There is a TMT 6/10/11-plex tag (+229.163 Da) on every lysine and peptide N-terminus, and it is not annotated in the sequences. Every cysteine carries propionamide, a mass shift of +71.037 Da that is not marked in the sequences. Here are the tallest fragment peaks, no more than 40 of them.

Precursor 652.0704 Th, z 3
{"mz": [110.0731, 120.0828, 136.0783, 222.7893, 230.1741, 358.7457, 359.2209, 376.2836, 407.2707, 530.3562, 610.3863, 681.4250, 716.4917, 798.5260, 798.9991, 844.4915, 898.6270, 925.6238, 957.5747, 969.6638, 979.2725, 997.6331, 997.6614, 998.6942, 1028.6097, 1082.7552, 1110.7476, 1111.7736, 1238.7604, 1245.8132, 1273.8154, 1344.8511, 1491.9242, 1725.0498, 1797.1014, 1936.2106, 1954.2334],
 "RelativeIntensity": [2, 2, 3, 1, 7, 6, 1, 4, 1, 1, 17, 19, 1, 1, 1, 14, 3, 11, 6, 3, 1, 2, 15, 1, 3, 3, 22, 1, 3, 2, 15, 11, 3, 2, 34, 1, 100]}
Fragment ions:
376.2836: y(1)+ +K
610.3863: y(3)+ +FS
681.4250: y(4)+ +A
844.4915: y(5)+ +Y
957.5747: y(6)+ +L
1028.6097: y(7)+ +A
1238.7604: y(9)+ +PL
359.2209: b(1)+ +E
358.7457: b(2)++ +K
407.2707: b(3)++ +P
997.6614: b(5)+ +LA
1110.7476: b(6)+ +L
1273.8154: b(7)+ +Y
1344.8511: b(8)+ +A
1491.9242: b(9)+ +F
969.6638: a(5)+
1082.7552: a(6)+
1245.8132: a(7)+
1954.2334: prec+
120.0828: immonium F
136.0783: immonium Y
230.1741: intact tag
First choice: EKPLALYAFSK
Confidence: 0.99
Competing matches: none close
Elemental formula: C85[13C]12H155N16[15N]3O22; Calculated mass: 1953.1908 Da; Organism: Mus musculus; Order taken from the database: none

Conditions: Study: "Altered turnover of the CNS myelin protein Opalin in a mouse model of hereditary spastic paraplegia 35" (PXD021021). organism=Mus musculus. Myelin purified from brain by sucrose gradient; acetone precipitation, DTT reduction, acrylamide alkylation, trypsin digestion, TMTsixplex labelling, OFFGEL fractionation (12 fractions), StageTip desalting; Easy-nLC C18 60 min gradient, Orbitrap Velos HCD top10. Experimental condition: material: brain myelin; mixed conditions: wild type and FA2H knockout at 6, 13 and 17 months. Proteins were subjected to digestion with trypsin. Instrument of acquisition: LTQ Orbitrap Velos. The software merged each recognised isotope cluster into one peak at charge 1.